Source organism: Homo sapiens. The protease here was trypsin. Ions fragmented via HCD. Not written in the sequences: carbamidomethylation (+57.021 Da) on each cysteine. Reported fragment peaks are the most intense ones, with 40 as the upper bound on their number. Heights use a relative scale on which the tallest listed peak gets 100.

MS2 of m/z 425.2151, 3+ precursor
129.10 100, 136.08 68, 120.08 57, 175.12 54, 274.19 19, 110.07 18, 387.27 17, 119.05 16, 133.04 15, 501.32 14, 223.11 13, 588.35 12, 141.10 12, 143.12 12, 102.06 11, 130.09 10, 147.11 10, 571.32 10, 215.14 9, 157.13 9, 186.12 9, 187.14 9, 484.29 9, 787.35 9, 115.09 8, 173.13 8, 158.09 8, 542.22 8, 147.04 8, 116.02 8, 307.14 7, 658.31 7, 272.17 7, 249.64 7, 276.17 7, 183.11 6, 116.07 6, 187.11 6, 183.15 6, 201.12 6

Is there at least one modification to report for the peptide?
No modification to report.

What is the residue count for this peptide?
Peptide length = 10 residues.

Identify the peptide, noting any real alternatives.
1) FKSYCSNLVR | 0.98

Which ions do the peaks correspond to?
120.08 → imm(F)
133.04 → imm(C(cam))
136.08 → imm(Y)
158.09 → y(1)-NH3
175.12 → y(1)
274.19 → y(2)
276.17 → b(2)
387.27 → y(3)
484.29 → y(4)-NH3
501.32 → y(4)
571.32 → y(5)-NH3
588.35 → y(5)